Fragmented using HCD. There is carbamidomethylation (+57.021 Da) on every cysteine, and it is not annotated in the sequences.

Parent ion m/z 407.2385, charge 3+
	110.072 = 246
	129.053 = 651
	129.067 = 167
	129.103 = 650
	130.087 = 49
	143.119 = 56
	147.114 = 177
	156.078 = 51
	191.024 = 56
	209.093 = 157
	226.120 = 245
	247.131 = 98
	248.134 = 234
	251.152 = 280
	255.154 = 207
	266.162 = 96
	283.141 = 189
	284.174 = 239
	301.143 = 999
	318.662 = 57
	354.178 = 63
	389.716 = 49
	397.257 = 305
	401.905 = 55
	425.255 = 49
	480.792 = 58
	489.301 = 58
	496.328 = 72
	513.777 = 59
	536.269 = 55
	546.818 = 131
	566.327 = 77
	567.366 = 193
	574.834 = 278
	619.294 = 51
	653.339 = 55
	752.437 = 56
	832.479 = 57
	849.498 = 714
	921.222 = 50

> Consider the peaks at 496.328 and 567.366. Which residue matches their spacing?
That is a gap of 71.038, so it matches alanine (A) (residue mass 71.037).

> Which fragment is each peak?
y(1) +K	147.114
y(2) +H	284.174
y(3) +L	397.257
y(4) +V	496.328
y(5) +A	567.366
y(8) +PAN	849.498
y(8)++	425.255
y(9)++ +K	489.301
y(11)++ +GN	574.834
b(2) +AG	129.067
b(7)	653.339
y(1)-H2O	129.103
y(1)-NH3	130.087
y(2)-H2O	266.162
y(8)-NH3	832.479
y(9)-NH3++	480.792
y(11)-NH3++	566.327
b(4)-NH3	354.178
b(5)-NH3++	226.120
b(7)-NH3++	318.662
int. LH	251.152
int. PAN	283.141
H immonium	110.072

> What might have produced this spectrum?
1) AGNKPANAVLHK	very strong, 99%

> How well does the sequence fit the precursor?
Theoretical m/z 407.2350; mass error +8.5 ppm.

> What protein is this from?
Chromodomain-helicase-DNA-binding protein 5 (CHD5, Q8TDI0), residues 1848 to 1859; the same sequence is also encoded elsewhere (other genes: 2).

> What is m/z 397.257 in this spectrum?
The annotation at m/z 397.257 is y(3), which stands for the last 3 residues (LHK), charge 1+.

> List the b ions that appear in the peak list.
b2 and b7.